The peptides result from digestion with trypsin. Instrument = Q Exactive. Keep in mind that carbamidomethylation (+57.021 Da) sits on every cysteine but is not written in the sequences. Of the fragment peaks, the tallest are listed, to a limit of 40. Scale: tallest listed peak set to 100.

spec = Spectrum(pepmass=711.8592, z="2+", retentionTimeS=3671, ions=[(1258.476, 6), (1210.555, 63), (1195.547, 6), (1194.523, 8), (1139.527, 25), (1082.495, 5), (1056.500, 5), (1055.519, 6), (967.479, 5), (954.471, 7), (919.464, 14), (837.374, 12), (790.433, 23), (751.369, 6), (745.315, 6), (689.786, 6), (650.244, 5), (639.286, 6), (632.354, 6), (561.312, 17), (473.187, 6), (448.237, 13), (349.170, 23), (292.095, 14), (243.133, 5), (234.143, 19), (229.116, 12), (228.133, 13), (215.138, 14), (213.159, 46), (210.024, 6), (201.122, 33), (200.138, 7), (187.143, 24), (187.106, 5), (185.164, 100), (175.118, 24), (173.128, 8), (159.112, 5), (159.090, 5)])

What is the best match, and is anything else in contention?
#1 VIAGM(diox)EGTALVDSK [90%]

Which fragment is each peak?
{"a2": 185.164, "y12": 1210.555, "b2": 213.159, "y11": 1139.527, "y8": 790.433, "y3": 349.170, "y2": 234.143, "internal AGM(diox)": 292.095, "y9": 919.464, "y4": 448.237, "y6": 632.354, "y10": 1082.495}

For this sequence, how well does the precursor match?
The error is -2.4 ppm relative to the theoretical m/z of 711.8609.

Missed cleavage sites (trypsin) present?
None.